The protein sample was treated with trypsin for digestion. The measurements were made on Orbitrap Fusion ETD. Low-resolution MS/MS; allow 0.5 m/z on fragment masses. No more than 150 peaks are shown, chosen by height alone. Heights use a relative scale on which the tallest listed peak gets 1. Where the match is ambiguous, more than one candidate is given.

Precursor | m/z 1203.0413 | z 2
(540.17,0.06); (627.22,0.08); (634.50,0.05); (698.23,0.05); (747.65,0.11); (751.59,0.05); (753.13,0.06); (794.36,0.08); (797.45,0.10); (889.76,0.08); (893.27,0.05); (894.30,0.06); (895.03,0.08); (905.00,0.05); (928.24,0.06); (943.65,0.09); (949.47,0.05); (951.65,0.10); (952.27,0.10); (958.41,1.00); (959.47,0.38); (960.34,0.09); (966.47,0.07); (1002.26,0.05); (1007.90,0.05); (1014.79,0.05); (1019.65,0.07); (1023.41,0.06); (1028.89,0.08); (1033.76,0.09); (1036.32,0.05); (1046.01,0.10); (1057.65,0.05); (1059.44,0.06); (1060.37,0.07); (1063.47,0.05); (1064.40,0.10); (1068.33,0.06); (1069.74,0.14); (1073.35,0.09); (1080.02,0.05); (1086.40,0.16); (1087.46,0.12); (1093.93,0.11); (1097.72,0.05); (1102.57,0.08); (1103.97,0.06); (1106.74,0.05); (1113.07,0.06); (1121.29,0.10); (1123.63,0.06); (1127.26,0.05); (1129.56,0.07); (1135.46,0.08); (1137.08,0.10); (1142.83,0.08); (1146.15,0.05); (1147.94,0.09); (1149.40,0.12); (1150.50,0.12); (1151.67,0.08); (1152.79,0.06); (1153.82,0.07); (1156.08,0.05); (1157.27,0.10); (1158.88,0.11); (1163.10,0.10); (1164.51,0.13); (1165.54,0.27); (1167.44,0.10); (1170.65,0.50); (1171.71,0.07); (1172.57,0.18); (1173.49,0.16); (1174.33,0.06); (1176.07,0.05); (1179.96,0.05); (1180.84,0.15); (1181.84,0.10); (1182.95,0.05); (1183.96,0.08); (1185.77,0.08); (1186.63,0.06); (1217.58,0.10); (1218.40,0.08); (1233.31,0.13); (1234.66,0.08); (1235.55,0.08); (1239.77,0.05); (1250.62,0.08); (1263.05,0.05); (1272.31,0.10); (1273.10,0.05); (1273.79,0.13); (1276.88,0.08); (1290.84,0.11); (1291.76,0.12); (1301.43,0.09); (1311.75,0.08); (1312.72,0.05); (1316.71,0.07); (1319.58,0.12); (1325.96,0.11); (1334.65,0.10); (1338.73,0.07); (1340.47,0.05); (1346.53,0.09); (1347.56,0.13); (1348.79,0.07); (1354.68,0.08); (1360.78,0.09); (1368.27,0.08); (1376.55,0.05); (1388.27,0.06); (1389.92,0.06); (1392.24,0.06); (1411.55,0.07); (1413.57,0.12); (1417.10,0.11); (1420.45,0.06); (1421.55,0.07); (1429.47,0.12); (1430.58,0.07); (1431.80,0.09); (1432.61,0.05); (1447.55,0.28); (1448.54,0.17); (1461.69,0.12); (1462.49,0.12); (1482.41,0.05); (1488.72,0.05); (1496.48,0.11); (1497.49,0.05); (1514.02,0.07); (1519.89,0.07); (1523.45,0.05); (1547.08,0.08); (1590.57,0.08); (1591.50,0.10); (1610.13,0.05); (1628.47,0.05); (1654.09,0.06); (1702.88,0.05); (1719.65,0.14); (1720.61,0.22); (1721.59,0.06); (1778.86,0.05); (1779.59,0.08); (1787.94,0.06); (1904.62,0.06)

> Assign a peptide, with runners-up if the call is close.
LEATSAIEEDEMQPYASYTEK
Match confidence: 99%

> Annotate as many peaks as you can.
540.17  y4
627.22  y5
698.23  y6
797.45  b8-H2O
958.41  y8
959.47  y8 13C
1059.44  b10
1086.40  y9
1087.46  y9 13C
1217.58  y10
1218.40  y10 13C
1301.43  b12-H2O
1319.58  b12
1346.53  y11
1447.55  b13
1448.54  b13 13C
1461.69  y12
1462.49  y12 13C
1590.57  y13
1719.65  y14
1778.86  b16

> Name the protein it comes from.
Cell surface glycoprotein CD200 receptor 1 (Cd200r1, Q9ES57), residues 272 to 292.

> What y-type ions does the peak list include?
y4, y5, y6, y8, y9, y10, y11, y12, y13 and y14.